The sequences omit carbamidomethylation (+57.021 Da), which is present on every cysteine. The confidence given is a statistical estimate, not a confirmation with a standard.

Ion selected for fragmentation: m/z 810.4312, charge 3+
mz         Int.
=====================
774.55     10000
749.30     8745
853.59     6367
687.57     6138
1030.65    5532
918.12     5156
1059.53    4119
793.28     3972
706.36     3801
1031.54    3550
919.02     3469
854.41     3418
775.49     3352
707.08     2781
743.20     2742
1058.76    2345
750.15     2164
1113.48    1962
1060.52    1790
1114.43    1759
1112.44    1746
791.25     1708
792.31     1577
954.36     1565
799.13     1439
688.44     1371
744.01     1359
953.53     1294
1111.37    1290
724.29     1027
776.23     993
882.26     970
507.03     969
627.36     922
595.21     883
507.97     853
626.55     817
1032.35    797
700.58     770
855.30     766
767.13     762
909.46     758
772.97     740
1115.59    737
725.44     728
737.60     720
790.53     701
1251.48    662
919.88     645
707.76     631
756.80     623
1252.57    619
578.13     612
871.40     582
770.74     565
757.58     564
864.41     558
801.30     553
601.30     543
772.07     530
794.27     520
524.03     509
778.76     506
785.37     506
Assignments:
* 507.03 = y(10)^2
* 626.55 = y(13)^2 +PAA
* 774.55 = y(16)^2 +PAQ
* 853.59 = y(18)^2 +SA
* 918.12 = y(19)^2 +E
* 953.53 = y(20)^2 +A
* 1030.65 = y(22)^2 +PG
* 687.57 = y(22)^3
* 1059.53 = y(23)^2 +G
* 749.30 = y(24)^3 +Q
* 595.21 = b(7)
* 724.29 = b(8) +E
* 882.26 = b(10) +SA
* 706.36 = b(8)-H2O or y(23)^3
Candidates: {"LAQGPGAESAPAQPAAAAAPKPQTTK": "90%"}
Mods: none; Elemental formula: C105H173N31O35; Explained intensity: 46%; Backbone bonds with an ion: 9 of 25; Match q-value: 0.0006; Observed mass: 2428.272 Da

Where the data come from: Enzyme: trypsin. Peptides were fragmented with CID. Fragments were measured at unit resolution, so match them within 0.5 m/z.